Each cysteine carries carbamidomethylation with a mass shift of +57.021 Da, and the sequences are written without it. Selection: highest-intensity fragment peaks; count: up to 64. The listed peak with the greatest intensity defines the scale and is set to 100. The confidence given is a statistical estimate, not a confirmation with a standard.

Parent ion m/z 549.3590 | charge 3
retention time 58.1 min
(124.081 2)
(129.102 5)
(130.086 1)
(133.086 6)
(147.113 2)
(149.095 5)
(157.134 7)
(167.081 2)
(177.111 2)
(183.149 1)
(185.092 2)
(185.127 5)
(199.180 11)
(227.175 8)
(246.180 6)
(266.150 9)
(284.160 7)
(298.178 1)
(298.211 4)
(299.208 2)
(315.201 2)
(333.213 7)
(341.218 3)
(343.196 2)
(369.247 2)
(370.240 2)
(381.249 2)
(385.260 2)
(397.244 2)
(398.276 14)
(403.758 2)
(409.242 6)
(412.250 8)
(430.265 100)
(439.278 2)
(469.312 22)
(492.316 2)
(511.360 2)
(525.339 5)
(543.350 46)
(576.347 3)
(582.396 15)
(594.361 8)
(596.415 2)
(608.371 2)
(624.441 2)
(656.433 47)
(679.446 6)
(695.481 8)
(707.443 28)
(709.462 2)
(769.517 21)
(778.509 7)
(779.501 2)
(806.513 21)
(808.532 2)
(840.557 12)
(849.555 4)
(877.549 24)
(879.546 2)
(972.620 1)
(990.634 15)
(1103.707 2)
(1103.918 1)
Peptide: (pyro)-QALLKGLVALLIPSVK
Chance of being right: 99%
Next best: nothing close
Monoisotopic mass: 1645.0542 Da
Matched intensity: 82%
Source protein: Armadillo-like helical domain containing protein 1 (ARMH1, Q6PIY5)
Position in protein: 256-271
Residues whose order the peaks leave open: Q1-L4, K5-G6
Ion assignments: 147.11 y1, 246.18 y2, 333.21 y3, 430.27 y4, 543.35 y5, 656.43 y6, 769.52 y7, 385.26 y7²⁺, 840.56 y8, 409.24 b4, 594.36 b6, 707.44 b7, 806.51 b8, 403.76 b8²⁺, 877.55 b9, 439.28 b9²⁺, 990.63 b10, 1103.71 b11, 129.10 y1-H2O, 130.09 y1-NH3, 315.20 y3-H2O, 525.34 y5-H2O, 576.35 b6-H2O, 972.62 b10-H2O, 381.25 a4, 679.45 a7, 849.56 a9, 157.13 internal AL-CO, 167.08 internal PS-H2O, 185.09 internal PS, 185.13 internal AL, 199.18 internal LL-CO, 227.18 internal LL, 266.15 internal PSV-H2O, 284.16 internal PSV, 298.18 internal IPS, 298.21 internal ALL, 299.21 internal LKG, 341.22 internal GLVA, 397.24 internal IPSV, 398.28 internal KGLV

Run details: The sample material stems from Homo sapiens. Protease used: trypsin. Note that fragmentation was by HCD.